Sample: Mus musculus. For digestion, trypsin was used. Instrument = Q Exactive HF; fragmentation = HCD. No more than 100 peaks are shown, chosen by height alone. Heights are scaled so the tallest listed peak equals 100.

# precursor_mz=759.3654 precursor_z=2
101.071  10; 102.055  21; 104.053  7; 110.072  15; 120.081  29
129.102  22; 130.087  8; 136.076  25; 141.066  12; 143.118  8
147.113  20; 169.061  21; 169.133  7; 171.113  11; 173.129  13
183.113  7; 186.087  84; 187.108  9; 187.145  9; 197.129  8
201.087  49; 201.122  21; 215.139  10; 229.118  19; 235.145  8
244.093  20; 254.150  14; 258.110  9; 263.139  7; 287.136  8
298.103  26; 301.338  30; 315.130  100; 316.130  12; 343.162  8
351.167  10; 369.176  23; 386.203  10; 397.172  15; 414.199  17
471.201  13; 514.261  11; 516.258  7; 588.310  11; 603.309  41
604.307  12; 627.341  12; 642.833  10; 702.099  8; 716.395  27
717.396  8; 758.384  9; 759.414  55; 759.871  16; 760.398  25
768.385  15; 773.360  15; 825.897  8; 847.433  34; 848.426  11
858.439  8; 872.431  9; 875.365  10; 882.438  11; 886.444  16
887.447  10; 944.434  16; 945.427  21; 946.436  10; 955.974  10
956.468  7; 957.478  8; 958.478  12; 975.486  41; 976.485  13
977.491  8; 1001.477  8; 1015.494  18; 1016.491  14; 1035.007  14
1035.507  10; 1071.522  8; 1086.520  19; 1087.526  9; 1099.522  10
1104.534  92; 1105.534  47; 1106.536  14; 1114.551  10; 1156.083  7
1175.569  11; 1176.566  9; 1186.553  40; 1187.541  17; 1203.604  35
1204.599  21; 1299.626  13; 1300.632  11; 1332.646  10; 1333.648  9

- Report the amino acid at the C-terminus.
  Alanine, written A.

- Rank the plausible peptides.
  ANEVEQMIRDLEA - almost certain

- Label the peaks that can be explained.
  603.31: y5 | 716.40: y6 | 847.43: y7 | 975.49: y8 | 1104.53: y9 | 1203.60: y10 | 1332.65: y11 | 186.09: b2 | 315.13: b3 | 414.20: b4 | 1071.52: b9 | 1186.55: b10 | 1299.63: b11 | 201.09: y2-H2O | 957.48: y8-H2O | 1086.52: y9-H2O | 169.06: b2-NH3 | 298.10: b3-NH3 | 397.17: b4-NH3 | 287.14: a3 | 386.20: a4 | 201.12: int(EV-CO) | 229.12: int(EV) | 244.09: int(NE) | 258.11: int(EQ) | 343.16: int(NEV) | 514.26: int(RDLE) | 516.26: int(MIRD) | 101.07: immonium Q | 102.06: immonium E | 104.05: immonium M | 316.13: b3 13C | 604.31: y5 13C | 717.40: y6 13C | 976.49: y8 13C | 977.49: y8 13C2 | 1087.53: y9-H2O 13C | 1105.53: y9 13C | 1106.54: y9 13C2 | 1204.60: y10 13C | 1300.63: b11 13C | 1333.65: y11 13C

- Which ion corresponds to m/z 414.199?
  m/z 414.199, ion b4, the first 4 residues (ANEV), charge 1+.

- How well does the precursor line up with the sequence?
  Taking 759.3669 as the calculated m/z, the error equals -1.9 ppm.

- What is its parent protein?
  Cytoplasmic dynein 1 heavy chain 1 (Dync1h1, Q9JHU4), residues 3428 to 3440.

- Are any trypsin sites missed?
  Yes, 1: after R9.